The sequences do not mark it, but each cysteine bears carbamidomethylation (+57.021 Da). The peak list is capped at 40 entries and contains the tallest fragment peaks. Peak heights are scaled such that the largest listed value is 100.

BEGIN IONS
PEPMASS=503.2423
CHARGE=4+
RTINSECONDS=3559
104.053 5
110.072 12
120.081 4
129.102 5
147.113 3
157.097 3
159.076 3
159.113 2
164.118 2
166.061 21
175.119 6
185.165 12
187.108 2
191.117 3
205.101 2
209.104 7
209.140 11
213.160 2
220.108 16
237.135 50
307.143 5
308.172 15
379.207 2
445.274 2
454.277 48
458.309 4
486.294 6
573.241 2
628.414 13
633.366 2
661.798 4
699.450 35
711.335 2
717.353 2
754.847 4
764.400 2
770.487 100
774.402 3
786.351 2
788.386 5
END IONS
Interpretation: VIGTMSVGNDHINVHECK
Est. probability: 90%
Mods: only the fixed ones; Elemental formula: C83H136N26O28S2; Mass error: -2.9 ppm; Explained intensity: 14%; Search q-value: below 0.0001; Residues the ladder does not order: V1-I2, G3-M5, G8-I12, N13-V14, H15-E16
Peaks accounted for: y_1 147.113; y_2 307.143; y_4 573.241; y_6 786.351; y_11²⁺ 661.798; y_12²⁺ 711.335; y_13²⁺ 754.847; b_2 213.160; y_1-H2O 129.102; a_2 185.165; imm M 104.053; imm H 110.072
Apparently also in the isolation window: VHAAGLGLIR (2+, m/z 503.81): y_1 175.119; b_2 237.135; b_3 308.172; b_4 379.207; y_4 458.309; y_6 628.414; y_7 699.450; y_8 770.487

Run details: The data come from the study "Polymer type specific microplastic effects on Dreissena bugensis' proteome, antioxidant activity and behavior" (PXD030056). The sample is from Dreissena rostriformis bugensis. Conditions of this sample: material: digestive gland. Protein cleavage by trypsin. Which instrument? Q Exactive HF-X.